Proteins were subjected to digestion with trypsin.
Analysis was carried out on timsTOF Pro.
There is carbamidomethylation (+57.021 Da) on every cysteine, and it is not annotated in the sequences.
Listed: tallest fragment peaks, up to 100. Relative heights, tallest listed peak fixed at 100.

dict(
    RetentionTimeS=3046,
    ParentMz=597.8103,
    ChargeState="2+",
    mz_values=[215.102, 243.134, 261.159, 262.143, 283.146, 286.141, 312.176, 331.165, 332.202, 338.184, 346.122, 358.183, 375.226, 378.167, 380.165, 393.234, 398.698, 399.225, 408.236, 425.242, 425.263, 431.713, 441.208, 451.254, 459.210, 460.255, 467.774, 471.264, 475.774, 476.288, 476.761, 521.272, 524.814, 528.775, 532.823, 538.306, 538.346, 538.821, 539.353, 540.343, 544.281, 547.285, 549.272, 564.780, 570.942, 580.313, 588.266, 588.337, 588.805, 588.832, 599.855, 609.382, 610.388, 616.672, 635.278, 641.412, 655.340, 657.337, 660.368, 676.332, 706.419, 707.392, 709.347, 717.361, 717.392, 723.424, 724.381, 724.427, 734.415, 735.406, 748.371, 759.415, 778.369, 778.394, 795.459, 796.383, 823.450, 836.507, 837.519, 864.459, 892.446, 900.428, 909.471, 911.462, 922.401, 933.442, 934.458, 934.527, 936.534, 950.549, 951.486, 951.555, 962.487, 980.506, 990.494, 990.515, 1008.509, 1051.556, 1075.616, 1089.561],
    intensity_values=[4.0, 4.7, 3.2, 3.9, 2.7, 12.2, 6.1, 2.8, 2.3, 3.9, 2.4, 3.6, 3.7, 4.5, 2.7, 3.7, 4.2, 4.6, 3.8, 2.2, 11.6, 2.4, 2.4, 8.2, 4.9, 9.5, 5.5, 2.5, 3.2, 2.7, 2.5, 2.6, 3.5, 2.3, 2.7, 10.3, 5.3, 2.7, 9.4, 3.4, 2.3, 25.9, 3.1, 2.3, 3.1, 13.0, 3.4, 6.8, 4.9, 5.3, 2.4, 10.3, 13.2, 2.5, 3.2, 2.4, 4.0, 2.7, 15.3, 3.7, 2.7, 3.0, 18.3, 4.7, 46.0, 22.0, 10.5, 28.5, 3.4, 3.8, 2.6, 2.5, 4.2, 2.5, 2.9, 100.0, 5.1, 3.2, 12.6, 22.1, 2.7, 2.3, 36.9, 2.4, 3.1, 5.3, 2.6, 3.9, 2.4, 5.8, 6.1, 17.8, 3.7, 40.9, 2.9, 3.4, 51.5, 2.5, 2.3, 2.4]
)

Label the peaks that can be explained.
338.184: y2 +YR; 580.313: y4 +EL; 709.347: y5 +E; 796.383: y6 +S; 398.698: y6²⁺; 909.471: y7 +L; 980.506: y8 +A; 215.102: b2 +DV; 286.141: b3 +A; 399.225: b4 +L; 778.369: y6-H2O; 892.446: y7-NH3; 962.487: y8-H2O; 588.805: prec-H2O²⁺; 459.210: int(LSEE)

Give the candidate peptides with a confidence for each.
DVALSEELYR [90%]

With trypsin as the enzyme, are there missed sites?
It has none.

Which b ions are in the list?
b2, b3 and b4.

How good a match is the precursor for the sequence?
Since the calculated m/z is 597.8037, the error works out to +11.1 ppm.

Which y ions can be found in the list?
y2, y4, y5, y6, y7 and y8.